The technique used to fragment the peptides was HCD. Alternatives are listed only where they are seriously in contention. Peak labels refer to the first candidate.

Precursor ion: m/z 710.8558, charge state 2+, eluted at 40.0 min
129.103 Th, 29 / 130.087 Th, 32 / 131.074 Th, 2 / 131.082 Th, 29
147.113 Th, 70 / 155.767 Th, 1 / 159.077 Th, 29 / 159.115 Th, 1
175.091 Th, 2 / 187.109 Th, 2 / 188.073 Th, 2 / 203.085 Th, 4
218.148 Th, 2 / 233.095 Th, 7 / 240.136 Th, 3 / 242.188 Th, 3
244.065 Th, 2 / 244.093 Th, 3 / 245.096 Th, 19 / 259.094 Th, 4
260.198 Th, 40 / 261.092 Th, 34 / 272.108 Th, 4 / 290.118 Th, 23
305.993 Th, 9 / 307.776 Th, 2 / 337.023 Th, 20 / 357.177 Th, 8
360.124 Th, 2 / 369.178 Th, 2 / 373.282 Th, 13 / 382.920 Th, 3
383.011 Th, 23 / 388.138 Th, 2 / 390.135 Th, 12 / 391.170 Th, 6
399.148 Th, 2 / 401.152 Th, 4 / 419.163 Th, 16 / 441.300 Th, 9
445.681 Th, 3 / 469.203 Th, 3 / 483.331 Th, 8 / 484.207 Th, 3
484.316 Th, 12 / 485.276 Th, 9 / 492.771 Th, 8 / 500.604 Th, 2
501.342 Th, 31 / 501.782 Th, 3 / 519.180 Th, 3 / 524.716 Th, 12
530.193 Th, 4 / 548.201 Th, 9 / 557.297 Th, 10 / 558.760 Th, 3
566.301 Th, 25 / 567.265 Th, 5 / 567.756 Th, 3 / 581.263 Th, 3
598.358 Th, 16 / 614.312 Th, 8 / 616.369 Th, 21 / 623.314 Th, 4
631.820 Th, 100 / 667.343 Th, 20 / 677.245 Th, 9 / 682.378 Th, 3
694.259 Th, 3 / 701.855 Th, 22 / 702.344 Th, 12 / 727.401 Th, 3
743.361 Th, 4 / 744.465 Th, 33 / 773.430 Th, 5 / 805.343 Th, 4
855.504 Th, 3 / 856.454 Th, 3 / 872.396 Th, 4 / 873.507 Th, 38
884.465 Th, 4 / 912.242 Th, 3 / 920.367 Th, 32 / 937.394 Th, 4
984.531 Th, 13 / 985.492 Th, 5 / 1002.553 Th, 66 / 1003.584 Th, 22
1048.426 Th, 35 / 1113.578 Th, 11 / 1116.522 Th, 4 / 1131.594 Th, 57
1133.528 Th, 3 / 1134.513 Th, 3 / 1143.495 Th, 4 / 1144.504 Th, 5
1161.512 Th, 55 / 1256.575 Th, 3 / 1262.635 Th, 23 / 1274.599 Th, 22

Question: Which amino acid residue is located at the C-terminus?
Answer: Lysine (K)

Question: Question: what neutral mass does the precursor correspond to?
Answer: Take the m/z, subtract 1.00728, multiply what remains by 2, and you get 1419.697 Da.

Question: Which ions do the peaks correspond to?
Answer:
  631.820 y10++
  147.113 y1
  1002.553 y8
  1131.594 y9
  1161.512 b10
  260.198 y2
  873.507 y7
  1048.426 b9
  261.092 int. ME
  744.465 y6
  130.087 y1-NH3
  920.367 b8
  501.342 y4
  129.103 y1-H2O
  131.082 a2
  159.077 b2
  566.301 y9++
  290.118 b3
  1262.635 y10
  1274.599 b11
  701.855 precursor-H2O++
  616.369 y5
  667.343 y11++
  419.163 b4
  598.358 y5-H2O
  984.531 y8-H2O
  373.282 y3
  524.716 b9++
  484.316 y4-NH3
  390.135 int. MEE
  702.344 precursor-NH3++
  1113.578 y9-H2O
  557.297 y9-H2O++
  548.201 b5
  485.276 int. KDQL
  677.245 b6
  483.331 y4-H2O
  357.177 int. DQL
  492.771 y8-H2O++
  233.095 int. ME-CO
  1144.504 b10-H2O iso1
  530.193 b5-H2O
  401.152 b4-H2O
  272.108 b3-H2O
  259.094 int. EE
  623.314 y10-NH3++
  1143.495 b10-H2O
  805.343 b7
  203.085 int. AM
  242.188 y2-H2O
  244.093 int. DQ
  581.263 b10++
  519.180 int. MEEE
  855.504 y7-H2O
  501.782 y8++
  1256.575 b11-H2O
  388.138 int. EEE
  175.091 int. AM-CO

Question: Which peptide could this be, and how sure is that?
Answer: SAMEEEKDQLIK
Est. probability: 99%

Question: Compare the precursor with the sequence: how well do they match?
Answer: Calc. m/z 710.8530, error +3.9 ppm.

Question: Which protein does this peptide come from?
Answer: Intraflagellar transport protein 81 homolog (IFT81, Q8WYA0), residues 176 to 187.